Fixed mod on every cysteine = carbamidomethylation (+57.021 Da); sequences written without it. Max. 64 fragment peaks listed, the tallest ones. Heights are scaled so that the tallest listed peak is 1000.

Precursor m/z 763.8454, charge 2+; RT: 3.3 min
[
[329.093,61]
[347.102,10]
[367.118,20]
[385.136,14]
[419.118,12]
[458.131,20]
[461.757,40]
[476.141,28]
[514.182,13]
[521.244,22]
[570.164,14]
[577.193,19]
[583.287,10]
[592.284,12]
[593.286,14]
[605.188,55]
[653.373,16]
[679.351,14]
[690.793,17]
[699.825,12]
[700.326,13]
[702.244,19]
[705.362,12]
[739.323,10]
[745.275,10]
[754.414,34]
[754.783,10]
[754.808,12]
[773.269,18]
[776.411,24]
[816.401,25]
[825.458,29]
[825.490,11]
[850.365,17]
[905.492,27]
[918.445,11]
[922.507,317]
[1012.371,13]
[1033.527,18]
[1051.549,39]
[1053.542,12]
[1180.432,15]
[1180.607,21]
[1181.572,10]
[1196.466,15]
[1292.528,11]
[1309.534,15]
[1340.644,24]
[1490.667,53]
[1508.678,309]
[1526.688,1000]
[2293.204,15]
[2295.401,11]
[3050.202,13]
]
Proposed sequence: EGCEEPATHNALAK
Certainty: 0.99
Could also be: none
Modified residues: only the fixed ones; Chemical formula: C62H99N19O24S; Mass error: -4.5 ppm; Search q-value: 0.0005; Precursor neutral mass: 1525.676 Da; Termini: one end was not made by the enzyme
Ion assignments: b3-H2O 329.093 | b3 347.102 | b4-H2O 458.131 | y9^2 461.757 | b4 476.141 | internal-PATHN 521.244 | a5 577.193 | internal-PATHNA 592.284 | b5 605.188 | y6 653.373 | b13^2 690.793 | b6 702.244 | y7 754.414 | b7 773.269 | y8 825.458 | y9-NH3 905.492 | y9 922.507 | y10-H2O 1033.527 | y10 1051.549 | y11 1180.607 | b11 1196.466 | b12-NH3 1292.528 | b12 1309.534 | y12 1340.644 | prec 1526.688

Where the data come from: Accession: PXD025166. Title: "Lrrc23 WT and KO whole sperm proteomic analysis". This one is from Mus musculus. Recorded for this sample: material: sperm; genotype: wild type; extract: urea lysate, trypsin digest. The sample was digested using trypsin. Acquired on timsTOF Pro.